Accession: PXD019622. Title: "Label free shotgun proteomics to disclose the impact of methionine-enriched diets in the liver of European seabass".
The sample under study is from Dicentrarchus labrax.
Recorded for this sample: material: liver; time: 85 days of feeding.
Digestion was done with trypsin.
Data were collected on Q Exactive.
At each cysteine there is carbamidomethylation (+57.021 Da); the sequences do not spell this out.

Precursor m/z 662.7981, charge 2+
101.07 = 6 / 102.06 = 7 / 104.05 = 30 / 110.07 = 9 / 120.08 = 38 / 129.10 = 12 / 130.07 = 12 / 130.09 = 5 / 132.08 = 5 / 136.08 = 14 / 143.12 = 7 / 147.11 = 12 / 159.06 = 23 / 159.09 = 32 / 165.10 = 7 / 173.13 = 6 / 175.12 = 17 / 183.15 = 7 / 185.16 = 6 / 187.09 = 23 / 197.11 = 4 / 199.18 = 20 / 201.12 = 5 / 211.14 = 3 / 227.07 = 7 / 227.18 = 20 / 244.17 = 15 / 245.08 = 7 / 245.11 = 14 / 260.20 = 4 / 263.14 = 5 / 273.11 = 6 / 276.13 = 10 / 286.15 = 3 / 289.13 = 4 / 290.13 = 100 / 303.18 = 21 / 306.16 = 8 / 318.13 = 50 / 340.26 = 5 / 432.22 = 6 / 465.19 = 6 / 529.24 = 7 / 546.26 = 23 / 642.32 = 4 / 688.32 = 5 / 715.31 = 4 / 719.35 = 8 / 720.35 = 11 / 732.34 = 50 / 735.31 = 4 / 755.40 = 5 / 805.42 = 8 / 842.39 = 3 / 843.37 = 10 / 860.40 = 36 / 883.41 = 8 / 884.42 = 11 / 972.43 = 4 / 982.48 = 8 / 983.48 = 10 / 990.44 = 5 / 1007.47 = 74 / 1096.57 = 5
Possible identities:
  MWFQWNEQR [firm, 99%]
Modified residues: none; Molecular formula: C61H81N17O15S; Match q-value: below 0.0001; Protein: Surfeit locus protein 4 (surf4, A0A8C4GFH4); Protein positions: 73-81; Taxon: Dicentrarchus labrax; Residues whose order the peaks leave open: M1-W2
Interpreted peaks: y1 175.12, y2 303.18, y3 432.22, y4 546.26, y5 732.34, y6 860.40, y7 1007.47, b2 318.13, b3 465.19, y2-NH3 286.15, y4-NH3 529.24, y5-NH3 715.31, y6-H2O 842.39, y6-NH3 843.37, y7-NH3 990.44, a2 290.13, internal FQ 276.13, Q immonium 101.07, E immonium 102.06, M immonium 104.05, F immonium 120.08, W immonium 159.09